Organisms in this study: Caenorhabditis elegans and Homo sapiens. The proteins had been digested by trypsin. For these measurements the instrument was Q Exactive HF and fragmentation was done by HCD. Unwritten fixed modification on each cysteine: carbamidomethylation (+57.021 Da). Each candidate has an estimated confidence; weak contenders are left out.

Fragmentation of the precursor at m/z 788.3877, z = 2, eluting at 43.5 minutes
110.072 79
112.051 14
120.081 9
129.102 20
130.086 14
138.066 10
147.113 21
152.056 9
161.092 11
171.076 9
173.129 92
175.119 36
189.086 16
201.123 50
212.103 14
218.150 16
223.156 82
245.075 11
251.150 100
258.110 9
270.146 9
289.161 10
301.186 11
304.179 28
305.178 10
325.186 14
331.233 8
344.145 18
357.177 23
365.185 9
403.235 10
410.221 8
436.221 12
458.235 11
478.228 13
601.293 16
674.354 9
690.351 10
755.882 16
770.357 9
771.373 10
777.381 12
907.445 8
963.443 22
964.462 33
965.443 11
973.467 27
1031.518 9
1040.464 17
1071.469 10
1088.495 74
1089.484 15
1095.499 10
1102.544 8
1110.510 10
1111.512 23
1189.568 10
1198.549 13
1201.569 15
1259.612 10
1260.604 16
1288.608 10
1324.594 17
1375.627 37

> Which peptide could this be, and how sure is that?
1. TVSSLN(deam)GQQQEVER	near certain, 99%

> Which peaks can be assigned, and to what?
175.12: y1+, 973.47: y8+, 1088.50: y9+, 1201.57: y10+, 601.29: y10++, 1288.61: y11+, 201.12: b2+, 478.23: y8-H2O++, 1071.47: y9-NH3+, 270.15: b3-H2O+, 357.18: b4-H2O+, 173.13: a2+

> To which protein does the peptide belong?
p-GlycoProtein related (pgp-5, Q17645, Caenorhabditis elegans), residues 245 to 258.

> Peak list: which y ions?
y1, y8, y9, y10 and y11.

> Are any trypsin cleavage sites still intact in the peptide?
Missed sites: 0.